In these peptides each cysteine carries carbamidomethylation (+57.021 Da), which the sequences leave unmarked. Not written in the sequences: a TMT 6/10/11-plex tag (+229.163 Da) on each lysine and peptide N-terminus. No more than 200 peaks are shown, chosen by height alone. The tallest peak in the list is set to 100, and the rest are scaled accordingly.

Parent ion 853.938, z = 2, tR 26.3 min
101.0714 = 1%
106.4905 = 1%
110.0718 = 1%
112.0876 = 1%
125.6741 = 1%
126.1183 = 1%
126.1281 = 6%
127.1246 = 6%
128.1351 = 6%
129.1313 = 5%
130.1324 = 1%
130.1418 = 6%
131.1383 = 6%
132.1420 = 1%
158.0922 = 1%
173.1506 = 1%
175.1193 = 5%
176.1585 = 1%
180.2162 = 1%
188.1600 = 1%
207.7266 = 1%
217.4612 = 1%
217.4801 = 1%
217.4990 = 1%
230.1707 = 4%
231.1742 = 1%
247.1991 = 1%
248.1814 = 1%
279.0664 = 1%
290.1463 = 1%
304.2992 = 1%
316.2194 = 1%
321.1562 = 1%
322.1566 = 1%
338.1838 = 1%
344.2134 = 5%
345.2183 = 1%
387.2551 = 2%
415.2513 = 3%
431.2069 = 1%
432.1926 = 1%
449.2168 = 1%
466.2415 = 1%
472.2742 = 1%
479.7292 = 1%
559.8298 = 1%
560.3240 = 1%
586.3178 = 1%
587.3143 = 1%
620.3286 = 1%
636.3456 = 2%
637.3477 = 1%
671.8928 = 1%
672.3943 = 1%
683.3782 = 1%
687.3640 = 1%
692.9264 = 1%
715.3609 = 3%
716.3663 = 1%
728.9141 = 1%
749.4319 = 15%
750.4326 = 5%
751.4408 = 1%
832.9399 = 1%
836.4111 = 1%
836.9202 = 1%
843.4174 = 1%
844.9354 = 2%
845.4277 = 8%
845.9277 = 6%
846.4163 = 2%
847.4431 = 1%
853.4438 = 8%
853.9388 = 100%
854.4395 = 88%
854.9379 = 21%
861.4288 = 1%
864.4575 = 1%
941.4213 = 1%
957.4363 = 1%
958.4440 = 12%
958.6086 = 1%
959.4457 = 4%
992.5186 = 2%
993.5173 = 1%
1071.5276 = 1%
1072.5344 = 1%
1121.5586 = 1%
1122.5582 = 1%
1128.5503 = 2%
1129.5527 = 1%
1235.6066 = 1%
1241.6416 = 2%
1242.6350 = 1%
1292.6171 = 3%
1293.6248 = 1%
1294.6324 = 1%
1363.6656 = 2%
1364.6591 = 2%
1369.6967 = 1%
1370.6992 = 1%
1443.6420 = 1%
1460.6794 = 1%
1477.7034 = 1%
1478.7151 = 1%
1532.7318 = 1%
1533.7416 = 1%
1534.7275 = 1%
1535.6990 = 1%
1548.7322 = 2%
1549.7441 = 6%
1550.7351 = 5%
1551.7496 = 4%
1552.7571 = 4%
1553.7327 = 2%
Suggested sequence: NAGNEQDLGIQYR [0.99]
Modified residues: only the fixed ones | Intensity explained: 86% | Backbone bonds with an ion: 12 of 12 | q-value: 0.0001 | Source protein: Catenin alpha-1 (Ctnna1, Q5U302) | Taxon: Rattus norvegicus
Interpreted peaks:
175.1193 y1
338.1838 y2
466.2415 y3
636.3456 y5
749.4319 y6
864.4575 y7
992.5186 y8
1121.5586 y9
1235.6066 y10
1292.6171 y11
1363.6656 y12
344.2134 b1
415.2513 b2
472.2742 b3
586.3178 b4
715.3609 b5
843.4174 b6
958.4440 b7
1071.5276 b8
1128.5503 b9
1241.6416 b10
1369.6967 b11
158.0922 y1-17
321.1562 y2-17
449.2168 y3-17
847.4431 y7-17
941.4213 b7-17
316.2194 a1
387.2551 a2
687.3640 a5
844.9354 p-18^2
845.4277 p-17^2
853.9388 p^2
101.0714 immonium Q
112.0876 immonium R-17
230.1707 intact tag
126.1183 reporter
126.1281 reporter
127.1246 reporter
128.1351 reporter
129.1313 reporter
130.1324 reporter
130.1418 reporter
131.1383 reporter
132.1420 reporter isotope
231.1742 intact tag isotope
322.1566 y2-17 isotope
345.2183 b1 isotope
637.3477 y5 isotope
716.3663 b5 isotope
750.4326 y6 isotope
751.4408 y6 2nd isotope
845.9277 p-17^2 isotope
854.4395 p^2 isotope
854.9379 p^2 2nd isotope
959.4457 b7 isotope
993.5173 y8 isotope
1072.5344 b8 isotope
1122.5582 y9 isotope
1129.5527 b9 isotope
1242.6350 b10 isotope
1293.6248 y11 isotope
1294.6324 y11 2nd isotope
1364.6591 y12 isotope
1370.6992 b11 isotope

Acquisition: Sample source (organism): Rattus norvegicus. Conditions of this sample: material: adenohypophysis; multiplexed conditions: negative control and GnRH (gonadorelin) treated. Proteolytic enzyme: trypsin. The spectra come from Q Exactive HF, and fragmentation was by HCD.